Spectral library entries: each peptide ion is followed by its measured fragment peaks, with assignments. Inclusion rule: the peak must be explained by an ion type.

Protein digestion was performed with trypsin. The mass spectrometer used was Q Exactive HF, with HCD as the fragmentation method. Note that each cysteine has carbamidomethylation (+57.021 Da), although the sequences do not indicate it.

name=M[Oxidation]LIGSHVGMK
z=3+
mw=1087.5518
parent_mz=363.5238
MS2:
104.053: 132 immonium M
110.071: 577 immonium H
129.102: 999 y1-18
130.086: 553 y1-17
147.113: 702 y1
233.131: 597 a2
286.155: 129 y5^2
335.174: 582 y3
342.192: 311 precursor-64^3
358.181: 534 y7^2
374.211: 342 b3
414.726: 129 y8^2
434.242: 912 y4
715.355: 613 y7
END
Estimated confidence: firm, 99%

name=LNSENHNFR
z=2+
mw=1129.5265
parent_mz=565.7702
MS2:
102.055: 116 immonium E
175.118: 186 y1
211.108: 206 b2-17
228.134: 211 b2
297.155: 123 b3-18
436.232: 217 y3
452.208: 598 y7^2
500.718: 231 y8-17^2
509.229: 504 y8^2
557.262: 181 precursor-17^2
573.291: 296 y4
687.332: 512 y5
903.399: 999 y7
1017.440: 224 y8
END
Estimated confidence: firm, 99%

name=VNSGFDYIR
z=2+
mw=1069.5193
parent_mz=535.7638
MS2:
120.081: 79 immonium F
136.076: 999 immonium Y
175.119: 252 y1
186.124: 69 a2
197.093: 227 b2-17
202.083: 79 int. NS
214.119: 334 b2
288.202: 37 y2
341.146: 41 b4-17
451.266: 315 y3
477.724: 51 y8-17^2
566.292: 388 y4
713.362: 201 y5
770.384: 334 y6
857.416: 756 y7
953.442: 50 y8-18
954.432: 95 y8-17
END
Estimated confidence: good, 90%

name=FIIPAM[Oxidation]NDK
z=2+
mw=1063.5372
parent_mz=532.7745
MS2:
120.081: 411 immonium F
129.102: 42 y1-18
130.086: 55 y1-17
147.113: 45 y1
233.165: 999 a2
261.159: 778 b2
346.157: 154 y6^2
376.179: 27 y3
545.198: 38 int. PAM[Oxidation]ND
594.261: 45 y5
627.308: 322 y6-64
691.307: 839 y6
740.391: 138 y7-64
804.390: 312 y7
END
Estimated confidence: firm, 99%

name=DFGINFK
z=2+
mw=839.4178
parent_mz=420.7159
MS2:
120.081: 219 immonium F
129.102: 40 y1-18
147.113: 106 y1
235.108: 999 a2
263.102: 47 b2
285.157: 150 int. GIN
294.180: 98 y2
391.198: 38 y3-17
408.222: 150 y3
521.310: 36 y4
578.331: 602 y5
END
Estimated confidence: firm, 99%